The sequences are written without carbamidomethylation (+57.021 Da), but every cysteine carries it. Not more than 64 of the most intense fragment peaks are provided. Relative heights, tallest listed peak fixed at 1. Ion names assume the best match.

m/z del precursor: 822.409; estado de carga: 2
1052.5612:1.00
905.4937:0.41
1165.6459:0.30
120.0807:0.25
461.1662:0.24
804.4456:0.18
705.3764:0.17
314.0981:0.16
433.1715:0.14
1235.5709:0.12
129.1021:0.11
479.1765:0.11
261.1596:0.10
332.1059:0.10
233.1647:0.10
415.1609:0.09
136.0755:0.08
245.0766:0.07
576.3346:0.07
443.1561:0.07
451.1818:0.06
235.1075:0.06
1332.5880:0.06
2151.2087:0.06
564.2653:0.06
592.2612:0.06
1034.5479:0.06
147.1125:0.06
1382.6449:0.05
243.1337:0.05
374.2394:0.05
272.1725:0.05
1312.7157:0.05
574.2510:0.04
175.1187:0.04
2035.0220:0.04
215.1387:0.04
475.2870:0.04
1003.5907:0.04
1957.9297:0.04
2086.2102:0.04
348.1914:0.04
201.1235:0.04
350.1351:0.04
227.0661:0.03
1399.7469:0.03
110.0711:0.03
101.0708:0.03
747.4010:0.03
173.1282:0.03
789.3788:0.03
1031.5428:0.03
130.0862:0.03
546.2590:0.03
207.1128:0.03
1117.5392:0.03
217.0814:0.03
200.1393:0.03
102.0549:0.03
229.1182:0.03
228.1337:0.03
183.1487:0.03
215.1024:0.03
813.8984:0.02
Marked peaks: 1052.5612: y10, 905.4937: y9, 1165.6459: y11, 120.0807: F immonium, 461.1662: b4-H2O, 804.4456: y8, 705.3764: y7, 314.0981: b3-H2O, 129.1021: y1-H2O, 479.1765: b4, 261.1596: internal FI, 332.1059: b3, 233.1647: internal FI-CO, 245.0766: b2, 576.3346: y6, 451.1818: a4, 235.1075: internal SF, 564.2653: a5, 592.2612: b5, 1034.5479: y10-H2O, 147.1125: y1, 374.2394: y4, 1312.7157: y12, 574.2510: b5-H2O, 475.2870: y5, 348.1914: internal SFI, 201.1235: internal TV, 350.1351: internal DSF, 227.0661: b2-H2O, 1399.7469: y13, 173.1282: internal TV-CO, 130.0862: y1-NH3, 207.1128: internal SF-CO, 217.0814: a2, 102.0549: a1, 229.1182: internal VE, 228.1337: internal GAV, 813.8984: precursor-NH3++
Sequence: EDSFIFTVETTGAVK 99%
Mods: none
Matched intensity: 77%
Bond coverage: 11 of 14
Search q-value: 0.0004
Stretches of unproven order: E1-D2, G12-V14

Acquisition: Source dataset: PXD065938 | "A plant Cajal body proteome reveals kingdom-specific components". Sample organism: Nicotiana benthamiana. Sample conditions: material: leaf nuclear fractions and isolated Cajal bodies; extract: fluorescence-activated sorted nuclei and particles, crosslink reversed; method: label-free, Orbitrap Exploris 480, top20 HCD; pooled peak list. Proteolysis was carried out with trypsin. The peak lists were processed by MaxQuant, which moves fragments of known charge to their 1+ m/z.